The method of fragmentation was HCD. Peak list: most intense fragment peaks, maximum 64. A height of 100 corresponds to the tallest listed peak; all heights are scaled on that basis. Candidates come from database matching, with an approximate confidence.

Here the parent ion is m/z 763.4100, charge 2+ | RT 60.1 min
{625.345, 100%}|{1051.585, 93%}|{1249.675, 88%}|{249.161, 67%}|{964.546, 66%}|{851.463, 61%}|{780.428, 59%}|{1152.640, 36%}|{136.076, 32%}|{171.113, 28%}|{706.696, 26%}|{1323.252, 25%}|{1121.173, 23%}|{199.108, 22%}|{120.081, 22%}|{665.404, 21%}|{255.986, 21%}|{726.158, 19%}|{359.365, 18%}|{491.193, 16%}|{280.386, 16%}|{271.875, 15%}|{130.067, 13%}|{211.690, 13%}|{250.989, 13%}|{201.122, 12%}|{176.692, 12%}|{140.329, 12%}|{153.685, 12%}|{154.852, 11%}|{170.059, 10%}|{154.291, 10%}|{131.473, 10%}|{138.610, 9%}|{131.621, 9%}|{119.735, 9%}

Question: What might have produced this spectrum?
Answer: YLPTSLADYILTR, high, 90%

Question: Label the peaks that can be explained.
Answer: 625.35 y11++, 1051.59 y9+, 1249.68 y11+, 249.16 a2+, 964.55 y8+, 851.46 y7+, 780.43 y6+, 1152.64 y10+, 136.08 Y immonium, 171.11 PT-CO internal, 199.11 PT internal, 665.40 y5+

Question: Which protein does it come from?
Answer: 17-beta-hydroxysteroid dehydrogenase type 6 (HSD17B6, O14756), residues 296 to 308.

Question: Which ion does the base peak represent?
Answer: That's y11++ at m/z 625.345, in other words the last 11 residues (PTSLADYILTR), charge 2+.